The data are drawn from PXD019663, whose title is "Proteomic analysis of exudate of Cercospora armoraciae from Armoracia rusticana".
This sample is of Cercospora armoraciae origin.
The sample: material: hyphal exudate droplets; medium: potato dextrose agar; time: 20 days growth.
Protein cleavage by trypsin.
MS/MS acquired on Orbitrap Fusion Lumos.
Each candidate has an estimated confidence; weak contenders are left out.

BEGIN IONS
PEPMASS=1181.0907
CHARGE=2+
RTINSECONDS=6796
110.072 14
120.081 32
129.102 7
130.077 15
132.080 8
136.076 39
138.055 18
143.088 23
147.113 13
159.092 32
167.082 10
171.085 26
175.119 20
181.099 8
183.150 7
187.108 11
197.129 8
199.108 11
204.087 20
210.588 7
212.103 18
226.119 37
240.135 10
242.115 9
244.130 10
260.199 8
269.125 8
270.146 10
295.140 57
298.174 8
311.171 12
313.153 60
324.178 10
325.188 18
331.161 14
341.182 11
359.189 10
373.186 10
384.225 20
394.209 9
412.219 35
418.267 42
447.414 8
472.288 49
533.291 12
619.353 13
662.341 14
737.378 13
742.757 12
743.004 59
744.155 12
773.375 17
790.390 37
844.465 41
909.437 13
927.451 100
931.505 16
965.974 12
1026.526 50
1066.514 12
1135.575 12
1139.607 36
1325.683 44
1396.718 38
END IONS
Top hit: AATSVFGSGWAWLVHQEDGTLK via the M+1 peak
Estimated confidence: very strong
PTMs: none
Formula: C108H158N28O32
Theoretical neutral mass: 2359.1597 Da
Intensity explained: 50%
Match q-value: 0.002
Observed mass: 2360.167 Da (M+1 peak)
Order taken from the database: A1-T3, F6-W10, G19-T20
Ions assigned: [(110.072, "immonium H"), (120.081, "immonium F"), (129.102, "y1-18"), (147.113, "y1"), (159.092, "immonium W"), (187.108, "int. SV"), (226.119, "b3-18"), (244.130, "b3"), (260.199, "y2"), (313.153, "b4-18"), (331.161, "b4"), (412.219, "b5-18"), (418.267, "y4"), (533.291, "y5"), (662.341, "y6"), (773.375, "y7-17"), (790.390, "y7"), (909.437, "y8-18"), (927.451, "y8"), (965.974, "y17^2+"), (1026.526, "y9"), (1139.607, "y10"), (1325.683, "y11"), (1396.718, "y12")]